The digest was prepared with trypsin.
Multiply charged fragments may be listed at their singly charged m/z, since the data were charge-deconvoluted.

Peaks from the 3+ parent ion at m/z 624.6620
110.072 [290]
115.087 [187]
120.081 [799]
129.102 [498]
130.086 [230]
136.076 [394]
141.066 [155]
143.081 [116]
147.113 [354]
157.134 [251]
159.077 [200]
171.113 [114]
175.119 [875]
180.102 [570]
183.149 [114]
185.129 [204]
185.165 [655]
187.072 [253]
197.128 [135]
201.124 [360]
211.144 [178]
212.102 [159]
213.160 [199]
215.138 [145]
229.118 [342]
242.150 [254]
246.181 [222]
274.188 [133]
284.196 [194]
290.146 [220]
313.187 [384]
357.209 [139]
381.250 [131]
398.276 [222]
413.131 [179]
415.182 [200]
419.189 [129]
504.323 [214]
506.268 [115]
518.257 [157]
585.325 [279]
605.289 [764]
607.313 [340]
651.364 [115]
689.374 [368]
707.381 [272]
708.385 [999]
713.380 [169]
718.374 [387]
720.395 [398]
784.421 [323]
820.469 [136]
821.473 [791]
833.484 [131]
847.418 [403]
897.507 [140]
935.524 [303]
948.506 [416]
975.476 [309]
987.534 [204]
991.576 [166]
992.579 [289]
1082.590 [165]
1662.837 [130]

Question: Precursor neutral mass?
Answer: 1870.964 Da, which is the difference m/z − 1.00728 multiplied by 3.

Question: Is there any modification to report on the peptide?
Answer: The answer is no.

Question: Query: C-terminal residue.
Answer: Residue: arginine (R).

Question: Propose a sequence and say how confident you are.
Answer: KDELVQALQEISVEDR, 99%

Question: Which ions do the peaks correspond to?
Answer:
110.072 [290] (unassigned)
115.087 [187] (unassigned)
120.081 [799] (unassigned)
129.102 [498] (unassigned)
130.086 [230] (unassigned)
136.076 [394] (unassigned)
141.066 [155] (unassigned)
143.081 [116] (unassigned)
147.113 [354] (unassigned)
157.134 [251] (unassigned)
159.077 [200] (unassigned)
171.113 [114] (unassigned)
175.119 [875] (y1)
180.102 [570] (unassigned)
183.149 [114] (unassigned)
185.129 [204] (unassigned)
185.165 [655] (unassigned)
187.072 [253] (unassigned)
197.128 [135] (unassigned)
201.124 [360] (unassigned)
211.144 [178] (unassigned)
212.102 [159] (unassigned)
213.160 [199] (unassigned)
215.138 [145] (unassigned)
229.118 [342] (unassigned)
242.150 [254] (unassigned)
246.181 [222] (unassigned)
274.188 [133] (unassigned)
284.196 [194] (unassigned)
290.146 [220] (y2)
313.187 [384] (int QAL)
357.209 [139] (unassigned)
381.250 [131] (unassigned)
398.276 [222] (unassigned)
413.131 [179] (unassigned)
415.182 [200] (unassigned)
419.189 [129] (y3)
504.323 [214] (unassigned)
506.268 [115] (unassigned)
518.257 [157] (y4)
585.325 [279] (b5)
605.289 [764] (y5)
607.313 [340] (unassigned)
651.364 [115] (unassigned)
689.374 [368] (unassigned)
707.381 [272] (unassigned)
708.385 [999] (unassigned)
713.380 [169] (b6)
718.374 [387] (y6)
720.395 [398] (unassigned)
784.421 [323] (b7)
820.469 [136] (unassigned)
821.473 [791] (unassigned)
833.484 [131] (unassigned)
847.418 [403] (y7)
897.507 [140] (b8)
935.524 [303] (unassigned)
948.506 [416] (unassigned)
975.476 [309] (y8)
987.534 [204] (unassigned)
991.576 [166] (unassigned)
992.579 [289] (unassigned)
1082.590 [165] (unassigned)
1662.837 [130] (unassigned)

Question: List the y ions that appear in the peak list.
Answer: y1, y2, y3, y4, y5, y6, y7 and y8.

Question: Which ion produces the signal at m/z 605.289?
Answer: The signal at m/z 605.289 corresponds to y5, namely the last 5 residues (SVEDR), charge 1+.

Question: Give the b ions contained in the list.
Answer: b5, b6, b7 and b8.